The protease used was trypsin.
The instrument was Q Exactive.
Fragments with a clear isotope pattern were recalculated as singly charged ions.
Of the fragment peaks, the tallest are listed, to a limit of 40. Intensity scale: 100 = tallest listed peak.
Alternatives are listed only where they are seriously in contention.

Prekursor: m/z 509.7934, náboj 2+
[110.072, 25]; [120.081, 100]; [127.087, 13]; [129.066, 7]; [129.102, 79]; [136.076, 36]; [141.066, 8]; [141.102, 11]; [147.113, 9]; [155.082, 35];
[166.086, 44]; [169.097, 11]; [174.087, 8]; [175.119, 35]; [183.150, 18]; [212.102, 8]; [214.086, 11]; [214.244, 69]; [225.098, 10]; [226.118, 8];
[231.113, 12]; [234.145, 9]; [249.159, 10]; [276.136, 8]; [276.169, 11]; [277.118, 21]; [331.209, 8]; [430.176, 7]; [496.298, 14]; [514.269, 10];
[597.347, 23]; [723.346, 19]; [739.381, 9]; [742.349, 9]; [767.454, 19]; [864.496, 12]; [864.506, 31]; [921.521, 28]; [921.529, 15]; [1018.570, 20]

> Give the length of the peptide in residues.
10 residues long.

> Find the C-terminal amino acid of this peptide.
Residue: arginine (R).

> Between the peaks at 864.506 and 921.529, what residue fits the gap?
It works out to 57.023, which fits glycine (G) (residue mass 57.021).

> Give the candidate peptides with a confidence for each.
PGPGLTHLAR (confident)

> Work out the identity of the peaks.
- y1, 175.119
- b2, 155.082
- y8, 864.506
- H immonium, 110.072
- y5, 597.347
- p, 1018.570
- y7, 767.454
- y9, 921.529
- y4, 496.298
- a2, 127.087
- internal-GPG, 212.102

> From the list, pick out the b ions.
b2.

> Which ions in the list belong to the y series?
y1, y4, y5, y7, y8 and y9.